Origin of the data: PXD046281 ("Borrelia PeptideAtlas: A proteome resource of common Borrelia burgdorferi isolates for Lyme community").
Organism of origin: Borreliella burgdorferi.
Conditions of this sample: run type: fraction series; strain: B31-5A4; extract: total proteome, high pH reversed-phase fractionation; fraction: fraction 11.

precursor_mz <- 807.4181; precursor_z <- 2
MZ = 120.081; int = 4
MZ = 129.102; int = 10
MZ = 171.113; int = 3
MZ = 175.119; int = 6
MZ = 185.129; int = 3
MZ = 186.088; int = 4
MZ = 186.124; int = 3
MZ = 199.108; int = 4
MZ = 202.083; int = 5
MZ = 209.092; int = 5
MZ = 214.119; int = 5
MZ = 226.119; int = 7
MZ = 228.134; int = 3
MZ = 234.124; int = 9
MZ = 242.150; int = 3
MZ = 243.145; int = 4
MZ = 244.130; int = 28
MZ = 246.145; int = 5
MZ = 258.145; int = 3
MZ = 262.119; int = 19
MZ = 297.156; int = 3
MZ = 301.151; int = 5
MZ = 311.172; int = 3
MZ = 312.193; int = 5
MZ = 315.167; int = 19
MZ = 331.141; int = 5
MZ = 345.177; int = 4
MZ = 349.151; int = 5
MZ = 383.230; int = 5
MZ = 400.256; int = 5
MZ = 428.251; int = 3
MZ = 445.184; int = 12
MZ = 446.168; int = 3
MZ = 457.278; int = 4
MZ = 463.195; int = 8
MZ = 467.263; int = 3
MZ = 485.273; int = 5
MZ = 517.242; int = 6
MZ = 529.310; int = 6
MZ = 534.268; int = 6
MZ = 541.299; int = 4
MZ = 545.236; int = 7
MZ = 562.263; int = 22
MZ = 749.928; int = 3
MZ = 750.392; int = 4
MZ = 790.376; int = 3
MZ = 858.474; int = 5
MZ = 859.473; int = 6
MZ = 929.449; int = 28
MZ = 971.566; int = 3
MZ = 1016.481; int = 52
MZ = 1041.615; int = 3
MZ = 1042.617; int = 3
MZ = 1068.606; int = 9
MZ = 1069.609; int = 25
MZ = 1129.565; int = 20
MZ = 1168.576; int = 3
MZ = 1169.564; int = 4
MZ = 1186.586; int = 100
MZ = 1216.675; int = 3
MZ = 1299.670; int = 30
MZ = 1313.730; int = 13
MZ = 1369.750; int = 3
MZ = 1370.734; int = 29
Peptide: no peptide assigned
Measured neutral mass: 1612.822 Da